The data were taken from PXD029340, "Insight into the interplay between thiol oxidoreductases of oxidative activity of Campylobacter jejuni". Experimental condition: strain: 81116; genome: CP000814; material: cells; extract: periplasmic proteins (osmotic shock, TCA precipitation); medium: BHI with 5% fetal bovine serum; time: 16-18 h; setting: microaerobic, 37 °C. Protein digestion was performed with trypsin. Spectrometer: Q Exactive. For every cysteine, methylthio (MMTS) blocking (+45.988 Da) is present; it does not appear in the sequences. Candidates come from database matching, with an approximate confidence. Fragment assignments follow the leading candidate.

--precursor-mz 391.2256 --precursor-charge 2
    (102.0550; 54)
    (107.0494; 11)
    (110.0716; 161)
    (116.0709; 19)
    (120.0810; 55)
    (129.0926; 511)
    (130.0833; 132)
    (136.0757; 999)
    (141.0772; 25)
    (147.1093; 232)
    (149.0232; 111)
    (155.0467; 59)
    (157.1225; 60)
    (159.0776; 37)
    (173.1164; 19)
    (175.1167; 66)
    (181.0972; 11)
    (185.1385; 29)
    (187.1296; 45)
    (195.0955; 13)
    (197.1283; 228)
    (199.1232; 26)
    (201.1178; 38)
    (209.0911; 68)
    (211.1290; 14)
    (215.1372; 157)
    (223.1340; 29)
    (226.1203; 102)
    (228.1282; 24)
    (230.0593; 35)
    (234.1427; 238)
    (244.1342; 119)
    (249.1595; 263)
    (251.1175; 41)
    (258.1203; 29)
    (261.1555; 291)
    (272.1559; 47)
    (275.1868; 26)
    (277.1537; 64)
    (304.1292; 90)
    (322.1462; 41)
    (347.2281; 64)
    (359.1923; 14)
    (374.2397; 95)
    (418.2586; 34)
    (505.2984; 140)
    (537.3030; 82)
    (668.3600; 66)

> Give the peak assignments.
234.1427 is y2 | 347.2281 is y3 | 418.2586 is y4 | 505.2984 is y5 | 668.3600 is y6 | 277.1537 is b2 | 249.1595 is a2 | 359.1923 is internal-SAIS | 136.0757 is Imm-Y

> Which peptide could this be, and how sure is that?
LYSAISK - 0.95